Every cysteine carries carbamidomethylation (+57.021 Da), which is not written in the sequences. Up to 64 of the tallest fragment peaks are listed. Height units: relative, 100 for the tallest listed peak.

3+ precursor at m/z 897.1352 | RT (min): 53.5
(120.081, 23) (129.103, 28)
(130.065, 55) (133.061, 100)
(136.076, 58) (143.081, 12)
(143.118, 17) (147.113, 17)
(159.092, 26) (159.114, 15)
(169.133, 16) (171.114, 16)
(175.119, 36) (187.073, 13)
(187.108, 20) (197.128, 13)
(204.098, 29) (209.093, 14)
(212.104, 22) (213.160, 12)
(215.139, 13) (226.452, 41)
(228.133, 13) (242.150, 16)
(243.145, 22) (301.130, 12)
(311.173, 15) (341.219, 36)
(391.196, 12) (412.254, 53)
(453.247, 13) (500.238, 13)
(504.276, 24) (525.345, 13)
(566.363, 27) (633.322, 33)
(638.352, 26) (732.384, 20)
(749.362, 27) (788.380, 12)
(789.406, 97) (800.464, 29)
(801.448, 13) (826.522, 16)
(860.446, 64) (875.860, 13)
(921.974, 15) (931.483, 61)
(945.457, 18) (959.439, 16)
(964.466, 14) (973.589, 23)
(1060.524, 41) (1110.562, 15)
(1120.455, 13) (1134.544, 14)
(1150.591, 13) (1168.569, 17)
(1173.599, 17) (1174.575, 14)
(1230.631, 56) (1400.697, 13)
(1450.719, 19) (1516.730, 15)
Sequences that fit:
  VLQAIGFAPNVEGYGLEAAGVELTDR [secure]
PTMs: none
Formula: C120H189N31O39
Calculated mass: 2688.3759 Da
Explained intensity: 54%
Cleavages seen: 17 of 25
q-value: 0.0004
Order not fixed by the main ion series: V1-L2, G6-A8, P9-E12, G13-Y14, T24-D25
Peak labels:
(120.081, 23) [imm(F)] (129.103, 28) [unassigned]
(130.065, 55) [unassigned] (133.061, 100) [unassigned]
(136.076, 58) [imm(Y)] (143.081, 12) [int AA]
(143.118, 17) [int IG-CO] (147.113, 17) [unassigned]
(159.092, 26) [unassigned] (159.114, 15) [unassigned]
(169.133, 16) [unassigned] (171.114, 16) [int IG]
(175.119, 36) [y1] (187.073, 13) [int EG]
(187.108, 20) [unassigned] (197.128, 13) [int LT-H2O]
(204.098, 29) [unassigned] (209.093, 14) [unassigned]
(212.104, 22) [int PN] (213.160, 12) [b2]
(215.139, 13) [int LT] (226.452, 41) [unassigned]
(228.133, 13) [int AGV] (242.150, 16) [int LQ]
(243.145, 22) [unassigned] (301.130, 12) [unassigned]
(311.173, 15) [int PNV] (341.219, 36) [b3]
(391.196, 12) [y3] (412.254, 53) [b4]
(453.247, 13) [unassigned] (500.238, 13) [unassigned]
(504.276, 24) [y4] (525.345, 13) [b5]
(566.363, 27) [unassigned] (633.322, 33) [y5]
(638.352, 26) [unassigned] (732.384, 20) [y6]
(749.362, 27) [unassigned] (788.380, 12) [unassigned]
(789.406, 97) [y7] (800.464, 29) [b8]
(801.448, 13) [unassigned] (826.522, 16) [unassigned]
(860.446, 64) [y8] (875.860, 13) [unassigned]
(921.974, 15) [unassigned] (931.483, 61) [y9]
(945.457, 18) [y18²⁺] (959.439, 16) [unassigned]
(964.466, 14) [unassigned] (973.589, 23) [unassigned]
(1060.524, 41) [y10] (1110.562, 15) [unassigned]
(1120.455, 13) [unassigned] (1134.544, 14) [unassigned]
(1150.591, 13) [unassigned] (1168.569, 17) [unassigned]
(1173.599, 17) [y11] (1174.575, 14) [unassigned]
(1230.631, 56) [y12] (1400.697, 13) [unassigned]
(1450.719, 19) [y14] (1516.730, 15) [unassigned]

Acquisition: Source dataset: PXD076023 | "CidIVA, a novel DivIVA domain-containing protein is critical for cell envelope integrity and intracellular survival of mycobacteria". Sample details: organism: Mycobacterium smegmatis; material: cell lysate immunoprecipitate; treatment: anti-FLAG pull-down; time: 12 h growth. The peptides come from proteins digested with trypsin. Instrument: orbitrap, HCD.